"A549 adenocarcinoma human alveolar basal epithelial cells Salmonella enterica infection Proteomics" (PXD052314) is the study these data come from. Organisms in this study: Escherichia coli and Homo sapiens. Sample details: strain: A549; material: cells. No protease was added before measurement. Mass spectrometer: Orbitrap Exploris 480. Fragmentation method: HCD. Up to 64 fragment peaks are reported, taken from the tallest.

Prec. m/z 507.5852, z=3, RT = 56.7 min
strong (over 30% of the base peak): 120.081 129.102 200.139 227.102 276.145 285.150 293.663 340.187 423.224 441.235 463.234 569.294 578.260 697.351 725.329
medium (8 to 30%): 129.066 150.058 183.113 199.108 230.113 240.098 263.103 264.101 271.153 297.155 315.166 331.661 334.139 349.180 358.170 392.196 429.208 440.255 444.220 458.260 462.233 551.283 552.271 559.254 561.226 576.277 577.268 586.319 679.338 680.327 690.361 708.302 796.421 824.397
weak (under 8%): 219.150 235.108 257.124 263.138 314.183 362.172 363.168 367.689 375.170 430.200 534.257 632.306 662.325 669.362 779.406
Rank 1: PELTQQVFDAKNM (confidence 99%)
Mods: none | Elemental formula: C66H105N17O22S | Explained intensity: 65% | Backbone bonds with an ion: 11 of 12 | Protein: Tubulin beta chain (TUBB, P07437) | Protein positions: 287-299
Explained peaks: 120.081 [immonium F], 725.329 [y(6)], 697.351 [b(6)], 569.294 [b(5)], 578.260 [y(5)], 340.187 [b(3)], 200.139 [int. AK], 227.102 [b(2)], 441.235 [b(4)], 463.234 [y(4)], 423.224 [b(4)-H2O], 392.196 [y(3)], 263.103 [int. FD], 680.327 [b(6)-NH3], 708.302 [y(6)-NH3], 264.101 [y(2)], 679.338 [b(6)-H2O], 334.139 [int. FDA], 551.283 [b(5)-H2O], 462.233 [int. FDAK], 315.166 [int. DAK], 199.108 [a(2)], 552.271 [b(5)-NH3], 358.170 [int. TQQ], 230.113 [int. TQ], 824.397 [y(7)], 429.208 [int. DAKN], 796.421 [b(7)], 150.058 [y(1)], 362.172 [int. VFD], 235.108 [int. FD-CO], 363.168 [y(6)²⁺], 314.183 [int. AKN], 375.170 [y(3)-NH3], 257.124 [int. QQ]